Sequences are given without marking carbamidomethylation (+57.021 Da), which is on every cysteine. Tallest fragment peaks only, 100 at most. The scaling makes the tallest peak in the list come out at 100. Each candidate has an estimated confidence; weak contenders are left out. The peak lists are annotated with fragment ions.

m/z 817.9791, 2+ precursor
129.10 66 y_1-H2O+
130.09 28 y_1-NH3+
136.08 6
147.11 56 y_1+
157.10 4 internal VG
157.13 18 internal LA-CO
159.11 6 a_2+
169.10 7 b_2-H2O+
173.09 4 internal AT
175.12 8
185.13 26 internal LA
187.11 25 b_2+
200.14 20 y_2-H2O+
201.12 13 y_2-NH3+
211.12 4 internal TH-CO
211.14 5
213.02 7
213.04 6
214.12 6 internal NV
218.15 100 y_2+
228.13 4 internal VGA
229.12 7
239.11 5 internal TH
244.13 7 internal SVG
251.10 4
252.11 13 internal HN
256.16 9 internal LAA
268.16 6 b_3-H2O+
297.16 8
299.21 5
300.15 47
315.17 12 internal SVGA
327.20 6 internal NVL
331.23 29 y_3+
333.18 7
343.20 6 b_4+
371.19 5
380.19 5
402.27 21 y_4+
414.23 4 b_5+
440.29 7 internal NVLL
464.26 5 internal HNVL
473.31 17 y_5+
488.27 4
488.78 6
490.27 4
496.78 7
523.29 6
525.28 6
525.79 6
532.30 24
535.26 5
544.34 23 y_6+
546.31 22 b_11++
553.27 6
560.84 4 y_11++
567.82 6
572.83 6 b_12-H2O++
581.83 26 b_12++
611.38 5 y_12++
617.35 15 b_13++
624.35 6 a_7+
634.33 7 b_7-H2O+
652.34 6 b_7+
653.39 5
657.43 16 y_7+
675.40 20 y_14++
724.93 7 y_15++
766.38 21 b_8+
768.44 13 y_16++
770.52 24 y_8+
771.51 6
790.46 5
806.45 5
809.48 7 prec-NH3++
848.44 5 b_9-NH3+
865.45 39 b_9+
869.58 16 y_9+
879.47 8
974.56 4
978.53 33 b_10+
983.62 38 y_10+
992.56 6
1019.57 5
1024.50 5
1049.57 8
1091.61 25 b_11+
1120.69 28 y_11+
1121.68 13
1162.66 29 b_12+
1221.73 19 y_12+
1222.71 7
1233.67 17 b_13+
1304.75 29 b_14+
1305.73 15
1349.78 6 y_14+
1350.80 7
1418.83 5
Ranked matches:
1. VSVGATHNVLLAAALAK: 0.90
Modifications: none
Calculated mass: 1633.9515 Da
Precursor mass error: -4.8 ppm
Share of listed intensity explained: 77%

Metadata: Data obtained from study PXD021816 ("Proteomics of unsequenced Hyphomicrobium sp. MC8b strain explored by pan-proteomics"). The sample under study is from Hyphomicrobium sp. MC8b. Experimental condition: strain: MC8b; material: cells; medium: mineral minimal medium; time: exponential phase; genome: PRJEB40967. Protein digestion was performed with trypsin. For these measurements the instrument was Q Exactive HF.